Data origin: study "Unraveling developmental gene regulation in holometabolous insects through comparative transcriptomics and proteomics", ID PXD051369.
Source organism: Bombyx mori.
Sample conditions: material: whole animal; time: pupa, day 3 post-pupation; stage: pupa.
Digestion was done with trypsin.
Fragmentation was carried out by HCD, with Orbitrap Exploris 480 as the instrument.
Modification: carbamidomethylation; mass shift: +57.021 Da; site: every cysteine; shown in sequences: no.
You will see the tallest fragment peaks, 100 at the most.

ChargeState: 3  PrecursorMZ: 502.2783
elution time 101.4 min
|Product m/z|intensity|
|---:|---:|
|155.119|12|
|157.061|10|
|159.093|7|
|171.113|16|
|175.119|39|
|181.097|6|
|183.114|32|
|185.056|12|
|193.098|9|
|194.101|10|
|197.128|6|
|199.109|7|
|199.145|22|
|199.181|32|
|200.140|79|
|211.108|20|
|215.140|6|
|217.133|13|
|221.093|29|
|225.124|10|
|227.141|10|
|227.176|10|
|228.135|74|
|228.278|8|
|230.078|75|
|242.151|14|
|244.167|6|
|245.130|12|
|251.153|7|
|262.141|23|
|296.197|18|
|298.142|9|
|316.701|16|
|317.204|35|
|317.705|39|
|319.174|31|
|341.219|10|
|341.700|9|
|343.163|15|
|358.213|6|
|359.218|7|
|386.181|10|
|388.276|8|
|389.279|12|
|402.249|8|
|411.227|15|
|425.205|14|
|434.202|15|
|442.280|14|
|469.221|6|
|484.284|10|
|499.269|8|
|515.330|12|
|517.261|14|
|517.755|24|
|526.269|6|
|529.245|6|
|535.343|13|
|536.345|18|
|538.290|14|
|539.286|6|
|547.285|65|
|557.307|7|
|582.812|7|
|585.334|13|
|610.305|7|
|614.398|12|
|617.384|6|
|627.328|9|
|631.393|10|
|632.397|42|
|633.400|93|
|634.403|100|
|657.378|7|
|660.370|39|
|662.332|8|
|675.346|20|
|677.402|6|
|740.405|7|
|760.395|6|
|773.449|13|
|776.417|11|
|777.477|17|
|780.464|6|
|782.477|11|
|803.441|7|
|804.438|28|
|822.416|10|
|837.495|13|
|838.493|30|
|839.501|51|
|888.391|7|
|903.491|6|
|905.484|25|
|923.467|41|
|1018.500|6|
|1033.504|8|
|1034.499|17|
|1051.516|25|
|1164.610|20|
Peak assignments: 200.140 is a2 | 211.108 is b2-NH3 | 228.135 is b2 | 262.141 is y2 | 341.219 is b3 | 386.181 is int TFH | 425.205 is y3 | 499.269 is int TFHL | 517.261 is y8-H2O²⁺ | 517.755 is y8-NH3²⁺ | 526.269 is y8²⁺ | 529.245 is int HLYD | 538.290 is y4 | 582.812 is y9²⁺ | 675.346 is y5 | 822.416 is y6 | 923.467 is y7 | 1033.504 is y8-H2O | 1034.499 is y8-NH3 | 1051.516 is y8 | 1164.610 is y9
Proposed peptides:
#1 INILQTFHLYDK (99%)
Modified residues: none | Error: +3.0 ppm | Share of listed intensity explained: 24% | Bonds covered: 9 of 11 | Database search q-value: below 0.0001 | Source protein: Endoplasmic reticulum resident protein 29 (A0A8R1WIC2) | Protein's organism: Bombyx mori | Observed mass: 1503.813 Da